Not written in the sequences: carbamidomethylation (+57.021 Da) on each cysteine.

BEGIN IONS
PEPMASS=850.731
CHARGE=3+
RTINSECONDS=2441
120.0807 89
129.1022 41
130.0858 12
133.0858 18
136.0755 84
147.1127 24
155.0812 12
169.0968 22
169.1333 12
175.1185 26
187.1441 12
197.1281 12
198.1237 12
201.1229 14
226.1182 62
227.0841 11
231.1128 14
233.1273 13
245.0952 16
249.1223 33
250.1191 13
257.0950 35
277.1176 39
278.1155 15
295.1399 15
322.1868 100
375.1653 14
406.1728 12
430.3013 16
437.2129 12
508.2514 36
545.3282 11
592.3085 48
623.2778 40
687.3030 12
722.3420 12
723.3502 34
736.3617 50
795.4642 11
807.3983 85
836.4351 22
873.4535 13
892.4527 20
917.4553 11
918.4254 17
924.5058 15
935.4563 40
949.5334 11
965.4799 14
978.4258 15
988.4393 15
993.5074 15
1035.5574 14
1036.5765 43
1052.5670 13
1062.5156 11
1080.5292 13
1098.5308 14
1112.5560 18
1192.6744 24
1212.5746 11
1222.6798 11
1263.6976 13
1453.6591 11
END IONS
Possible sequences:
1) KPALGFYDTSEENYQALDADFR (confidence 99%)
Mods: none
Calculated mass: 2549.1710 Da
Explained intensity: 48%
Cleavages seen: 13 of 21
Marked peaks:
322.1868	y2
120.0807	Imm-F
807.3983	y7
136.0755	Imm-Y
736.3617	y6
623.2778	y5
935.4563	y8
508.2514	y4
175.1185	y1
169.0968	internal PA
892.4527	b8
918.4254	y8-NH3
278.1155	internal NY
993.5074	b9
1098.5308	y9
1080.5292	b10
250.1191	internal NY-CO
197.1281	b4-NH3++
406.1728	internal NYQ
437.2129	y3
917.4553	y8-H2O
1062.5156	b10-H2O
1212.5746	y10

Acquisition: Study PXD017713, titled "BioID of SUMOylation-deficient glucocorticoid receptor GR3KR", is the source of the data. The sample material stems from Homo sapiens. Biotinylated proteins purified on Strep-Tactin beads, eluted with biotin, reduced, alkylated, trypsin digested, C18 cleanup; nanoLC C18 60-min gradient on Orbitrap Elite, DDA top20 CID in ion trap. Conditions of this sample: strain: Flp-In 293 T-REx; material: cells; genotype: BirA*-GR3KR SUMOylation-deficient glucocorticoid receptor (K277,293,703R), tetracycline-inducible; treatment: dexamethasone; time: 6 h; extract: Strep-Tactin biotin pull-down. Proteolytic enzyme: trypsin. Spectra were recorded on LTQ Orbitrap Elite using HCD fragmentation.